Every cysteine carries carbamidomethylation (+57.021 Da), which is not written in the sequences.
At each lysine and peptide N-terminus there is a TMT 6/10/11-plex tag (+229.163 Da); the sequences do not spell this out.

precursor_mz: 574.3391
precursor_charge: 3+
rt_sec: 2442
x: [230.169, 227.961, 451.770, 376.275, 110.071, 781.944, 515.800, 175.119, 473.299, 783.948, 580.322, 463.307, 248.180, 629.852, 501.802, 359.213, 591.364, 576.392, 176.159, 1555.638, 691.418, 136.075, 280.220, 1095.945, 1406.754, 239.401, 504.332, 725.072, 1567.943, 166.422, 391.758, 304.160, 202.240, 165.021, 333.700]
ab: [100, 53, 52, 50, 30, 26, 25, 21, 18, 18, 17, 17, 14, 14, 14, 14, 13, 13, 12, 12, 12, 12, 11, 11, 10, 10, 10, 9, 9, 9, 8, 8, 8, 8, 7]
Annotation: whole tag at 230.169; y1 at 376.275; b4^2+ at 451.770; y2 at 463.307; b5^2+ at 515.800; b6^2+ at 580.322; b7^2+ at 629.852; y4 at 691.418
Call: KAEDQEVSK, confident
Modified residues: only the fixed ones; Elemental formula: C66[13C]12H132N15[15N]3O24; Error: -1.2 ppm; Intensity explained: 43%; Source protein: RNA helicase (Dbp80, L7EEU0); Residues: 7-15; Order not fixed by the main ion series: K1-D4

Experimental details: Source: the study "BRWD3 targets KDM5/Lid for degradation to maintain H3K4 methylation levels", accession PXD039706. Taxonomy: Drosophila melanogaster. The sample: material: embryos; time: 18-24 h after egg laying; extract: anti-HA immunoprecipitation; mixed conditions: BRWD3-HA IP and Oregon-R control IP, 3 replicates each. Protease used: trypsin. Recorded with HCD fragmentation (instrument: Orbitrap Fusion).